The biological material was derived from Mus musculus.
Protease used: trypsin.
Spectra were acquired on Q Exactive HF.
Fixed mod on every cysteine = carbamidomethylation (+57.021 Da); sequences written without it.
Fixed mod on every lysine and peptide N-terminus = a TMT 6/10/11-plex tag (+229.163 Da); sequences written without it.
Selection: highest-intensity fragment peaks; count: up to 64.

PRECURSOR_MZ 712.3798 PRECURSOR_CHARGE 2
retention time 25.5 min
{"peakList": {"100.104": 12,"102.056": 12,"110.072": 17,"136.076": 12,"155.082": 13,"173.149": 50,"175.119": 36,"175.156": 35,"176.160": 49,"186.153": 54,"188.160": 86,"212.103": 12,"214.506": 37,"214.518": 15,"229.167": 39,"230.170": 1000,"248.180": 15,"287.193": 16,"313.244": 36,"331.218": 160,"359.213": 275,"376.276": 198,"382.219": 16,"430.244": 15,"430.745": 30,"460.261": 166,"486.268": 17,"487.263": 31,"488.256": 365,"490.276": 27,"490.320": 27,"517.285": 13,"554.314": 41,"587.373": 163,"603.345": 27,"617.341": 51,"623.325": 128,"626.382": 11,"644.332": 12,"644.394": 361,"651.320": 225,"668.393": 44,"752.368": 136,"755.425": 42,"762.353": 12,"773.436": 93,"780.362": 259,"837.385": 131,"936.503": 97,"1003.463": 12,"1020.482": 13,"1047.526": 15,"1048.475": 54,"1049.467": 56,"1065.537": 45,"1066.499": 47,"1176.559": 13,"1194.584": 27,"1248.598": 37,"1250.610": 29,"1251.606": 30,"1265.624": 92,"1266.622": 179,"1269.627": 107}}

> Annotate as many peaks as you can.
376.276	y1 +K
490.320	y2 +N
587.373	y3 +P
644.394	y4 +G
773.436	y5 +E
936.503	y6 +Y
1065.537	y7 +E
359.213	b1 +E
488.256	b2 +E
651.320	b3 +Y
780.362	b4 +E
837.385	b5 +G
1048.475	b7 +PN
626.382	y4-H2O
755.425	y5-H2O
1047.526	y7-H2O
762.353	b4-H2O
331.218	a1
460.261	a2
623.325	a3
752.368	a4
1020.482	a7
155.082	int. GP
212.103	int. PN
102.056	immonium E
136.076	immonium Y
230.170	tag ion

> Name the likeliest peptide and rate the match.
EEYEGPNK
Posterior probability: 0.99
Lower-ranked matches: none

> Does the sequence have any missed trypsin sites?
The peptide contains none.

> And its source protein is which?
Splicing factor, proline- and glutamine-rich (Sfpq, Q8VIJ6), residues 688 to 695.

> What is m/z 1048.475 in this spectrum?
That's b7 at m/z 1048.475, in other words the first 7 residues (EEYEGPN), charge 1+.